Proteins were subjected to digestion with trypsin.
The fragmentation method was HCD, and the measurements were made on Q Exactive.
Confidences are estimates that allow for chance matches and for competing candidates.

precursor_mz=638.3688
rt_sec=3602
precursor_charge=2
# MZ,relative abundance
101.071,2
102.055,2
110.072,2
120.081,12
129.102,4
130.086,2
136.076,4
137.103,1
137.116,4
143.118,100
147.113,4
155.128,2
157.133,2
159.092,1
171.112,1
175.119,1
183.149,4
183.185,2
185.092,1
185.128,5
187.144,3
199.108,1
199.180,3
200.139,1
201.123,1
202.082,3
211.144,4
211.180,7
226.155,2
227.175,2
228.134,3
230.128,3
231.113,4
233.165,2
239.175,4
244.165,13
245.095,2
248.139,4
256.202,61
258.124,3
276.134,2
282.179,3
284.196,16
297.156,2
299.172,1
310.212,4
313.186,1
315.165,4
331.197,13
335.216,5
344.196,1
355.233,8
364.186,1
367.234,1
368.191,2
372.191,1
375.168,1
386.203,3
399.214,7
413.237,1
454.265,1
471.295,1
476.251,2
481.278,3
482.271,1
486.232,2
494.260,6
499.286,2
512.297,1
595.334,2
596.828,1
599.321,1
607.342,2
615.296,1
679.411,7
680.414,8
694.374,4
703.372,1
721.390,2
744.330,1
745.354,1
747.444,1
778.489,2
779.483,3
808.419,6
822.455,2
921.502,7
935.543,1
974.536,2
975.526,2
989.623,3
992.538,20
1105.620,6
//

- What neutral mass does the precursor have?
  1274.723 Da, the result of (m/z minus 1.00728) times 2.

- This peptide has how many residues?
  Its length is 11 residues.

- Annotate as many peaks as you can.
  129.10 (y1-H2O+), 130.09 (y1-NH3+), 136.08 (Imm-Y), 143.12 (a1+), 147.11 (y1+), 157.13 (internal-LA-CO), 171.11 (b1+), 185.09 (internal-SP), 185.13 (internal-LA), 200.14 (internal-LN-CO), 201.12 (internal-SL), 202.08 (internal-NS), 226.16 (y2-H2O+), 228.13 (internal-LN), 244.17 (y2+), 256.20 (a2+), 284.20 (b2+), 297.16 (internal-LNS-H2O), 299.17 (internal-ALN), 313.19 (y3-H2O+), 315.17 (internal-LNS), 331.20 (y3+), 355.23 (b3+), 364.19 (internal-SLY), 386.20 (internal-ALNS), 476.25 (y4-H2O+), 494.26 (y4+), 607.34 (y5+), 694.37 (y6+), 808.42 (y7+), 921.50 (y8+), 974.54 (y9-H2O+), 992.54 (y9+), 1105.62 (y10+)

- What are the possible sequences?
  (+57.02)-LLALNSLYSPK - 85%

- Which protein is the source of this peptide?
  DNA-dependent protein kinase catalytic subunit (PRKDC, P78527), residues 2539 to 2549.

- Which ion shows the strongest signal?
  Peak m/z 143.118 -> a1+: the first residue (L), charge 1+, minus CO.

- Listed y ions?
  y1, y2, y3, y4, y5, y6, y7, y8, y9 and y10.

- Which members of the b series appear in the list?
  b1, b2 and b3.